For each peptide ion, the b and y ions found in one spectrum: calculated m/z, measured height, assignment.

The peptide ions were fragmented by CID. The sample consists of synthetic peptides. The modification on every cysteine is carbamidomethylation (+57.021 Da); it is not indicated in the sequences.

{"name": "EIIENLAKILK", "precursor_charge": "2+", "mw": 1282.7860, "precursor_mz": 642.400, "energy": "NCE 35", "msms": [[243.134, 214, "b2"], [260.197, 146, "y2"], [343.252, 2, "y6++"], [356.218, 39, "b3"], [373.281, 167, "y3"], [400.274, 75, "y7++"], [456.263, 101, "b8++"], [464.795, 117, "y8++"], [485.261, 40, "b4"], [501.376, 168, "y4"], [512.805, 77, "b9++"], [521.337, 999, "y9++"], [569.348, 23, "b10++"], [572.413, 307, "y5"], [577.879, 191, "y10++"], [599.304, 60, "b5"], [685.497, 183, "y6"], [712.388, 67, "b6"], [783.425, 127, "b7"], [799.540, 529, "y7"], [911.520, 218, "b8"], [928.583, 617, "y8"], [1024.604, 325, "b9"], [1041.667, 465, "y9"], [1137.688, 260, "b10"], [1154.751, 8, "y10"]]}

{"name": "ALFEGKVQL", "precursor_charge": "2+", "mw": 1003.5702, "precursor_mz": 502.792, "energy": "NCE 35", "msms": [[185.128, 117, "b2"], [244.166, 4, "y4++"], [260.160, 34, "y2"], [272.676, 2, "y5++"], [323.682, 1, "b6++"], [332.197, 110, "b3"], [337.198, 7, "y6++"], [359.229, 18, "y3"], [373.216, 4, "b7++"], [410.732, 999, "y7++"], [437.245, 302, "b8++"], [461.239, 166, "b4"], [467.274, 35, "y8++"], [487.324, 27, "y4"], [518.261, 14, "b5"], [544.345, 382, "y5"], [646.356, 30, "b6"], [673.388, 269, "y6"], [745.424, 109, "b7"], [820.456, 500, "y7"], [873.483, 199, "b8"], [933.540, 1, "y8"]]}

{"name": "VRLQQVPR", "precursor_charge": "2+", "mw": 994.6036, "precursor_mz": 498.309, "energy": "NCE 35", "msms": [[175.119, 148, "y1"], [249.163, 289, "b4++"], [250.153, 31, "y4++"], [256.177, 219, "b2"], [272.172, 353, "y2"], [313.193, 24, "b5++"], [314.182, 10, "y5++"], [369.261, 70, "b3"], [370.724, 47, "y6++"], [371.240, 175, "y3"], [411.253, 33, "b7++"], [448.775, 106, "y7++"], [625.378, 245, "b5"], [627.357, 278, "y5"], [724.446, 999, "b6"], [740.441, 931, "y6"], [821.499, 171, "b7"], [896.542, 1, "y7"]]}

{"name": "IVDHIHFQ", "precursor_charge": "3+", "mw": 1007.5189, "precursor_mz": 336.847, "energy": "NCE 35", "msms": [[147.076, 13, "y1"], [213.160, 71, "b2"], [216.106, 1, "y3++"], [233.126, 27, "b4++"], [272.648, 2, "y4++"], [294.145, 59, "y2"], [328.187, 15, "b3"], [341.177, 19, "y5++"], [358.198, 222, "b6++"], [398.690, 383, "y6++"], [431.732, 132, "b7++"], [448.225, 999, "y7++"], [465.246, 8, "b4"], [544.288, 17, "y4"], [578.330, 4, "b5"], [681.347, 2, "y5"], [715.389, 11, "b6"], [796.374, 1, "y6"], [862.457, 1, "b7"]]}

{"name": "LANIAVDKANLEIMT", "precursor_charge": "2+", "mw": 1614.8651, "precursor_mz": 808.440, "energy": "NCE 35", "msms": [[251.106, 43, "y2"], [299.171, 18, "b3"], [364.190, 33, "y3"], [412.255, 31, "b4"], [413.245, 5, "b8++"], [460.250, 1, "y8++"], [483.293, 45, "b5"], [493.233, 55, "y4"], [505.785, 10, "b10++"], [562.327, 25, "b11++"], [567.297, 3, "y10++"], [582.361, 77, "b6"], [606.317, 32, "y5"], [626.848, 335, "b12++"], [659.358, 6, "y12++"], [683.390, 999, "b13++"], [697.388, 49, "b7"], [716.379, 16, "y13++"], [720.360, 31, "y6"], [748.911, 788, "b14++"], [751.898, 10, "y14++"], [791.397, 64, "y7"], [825.483, 40, "b8"], [896.520, 71, "b9"], [919.492, 24, "y8"], [1010.563, 89, "b10"], [1034.519, 68, "y9"], [1123.647, 220, "b11"], [1133.587, 56, "y10"], [1204.624, 53, "y11"], [1252.690, 301, "b12"], [1317.708, 4, "y12"], [1365.774, 287, "b13"], [1431.751, 1, "y13"], [1496.814, 1, "b14"], [1502.788, 1, "y14"]]}

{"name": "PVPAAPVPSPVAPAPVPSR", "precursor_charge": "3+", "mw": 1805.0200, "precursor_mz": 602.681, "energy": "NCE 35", "msms": [[175.119, 4, "y1"], [197.128, 110, "b2"], [262.151, 3, "y2"], [278.166, 43, "y5++"], [294.181, 7, "b3"], [359.204, 35, "y3"], [362.211, 353, "y7++"], [365.218, 18, "b4"], [397.730, 96, "y8++"], [436.255, 152, "b5"], [447.264, 1, "y9++"], [458.272, 10, "y4"], [495.790, 21, "y10++"], [533.308, 160, "b6"], [539.306, 22, "y11++"], [555.325, 245, "y5"], [587.833, 68, "y12++"], [626.362, 40, "y6"], [632.377, 241, "b7"], [637.367, 5, "y13++"], [685.893, 18, "y14++"], [721.412, 25, "y15++"], [723.415, 200, "y7"], [729.429, 10, "b8"], [794.452, 27, "y8"], [805.457, 999, "y17++"], [816.461, 23, "b9"], [854.991, 11, "y18++"], [893.520, 31, "y9"], [913.514, 5, "b10"], [990.573, 4, "y10"], [1012.583, 6, "b11"], [1077.605, 3, "y11"], [1083.620, 14, "b12"], [1174.658, 1, "y12"], [1180.672, 1, "b13"], [1251.710, 1, "b14"]]}

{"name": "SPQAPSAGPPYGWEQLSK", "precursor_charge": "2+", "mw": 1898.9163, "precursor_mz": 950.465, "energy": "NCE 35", "msms": [[313.151, 29, "b3"], [347.229, 21, "y3"], [384.188, 175, "b4"], [475.287, 27, "y4"], [481.241, 15, "b5"], [554.277, 3, "y9++"], [568.273, 37, "b6"], [602.803, 55, "y10++"], [604.330, 73, "y5"], [631.314, 10, "y11++"], [639.310, 121, "b7"], [666.833, 7, "y12++"], [696.331, 139, "b8"], [710.349, 2, "y13++"], [758.875, 484, "y14++"], [790.409, 30, "y6"], [793.384, 9, "b9"], [794.394, 218, "y15++"], [847.431, 98, "y7"], [858.423, 114, "y16++"], [890.437, 41, "b10"], [906.949, 73, "y17++"], [1010.494, 32, "y8"], [1053.500, 65, "b11"], [1107.547, 50, "y9"], [1110.521, 26, "b12"], [1204.600, 585, "y10"], [1261.621, 584, "y11"], [1296.601, 44, "b13"], [1332.658, 124, "y12"], [1419.690, 66, "y13"], [1425.643, 57, "b14"], [1516.743, 999, "y14"], [1553.702, 36, "b15"], [1587.780, 132, "y15"], [1666.786, 58, "b16"], [1715.839, 17, "y16"], [1753.818, 36, "b17"]]}

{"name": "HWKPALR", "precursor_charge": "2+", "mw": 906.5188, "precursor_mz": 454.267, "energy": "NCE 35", "msms": [[175.119, 126, "y1"], [228.650, 16, "y4++"], [275.150, 10, "b4++"], [288.203, 13, "y2"], [292.698, 1, "y5++"], [310.669, 9, "b5++"], [324.146, 804, "b2"], [359.240, 22, "y3"], [367.211, 28, "b6++"], [385.737, 319, "y6++"], [456.293, 12, "y4"], [549.293, 5, "b4"], [584.388, 999, "y5"], [620.330, 4, "b5"], [733.414, 67, "b6"], [770.467, 413, "y6"]]}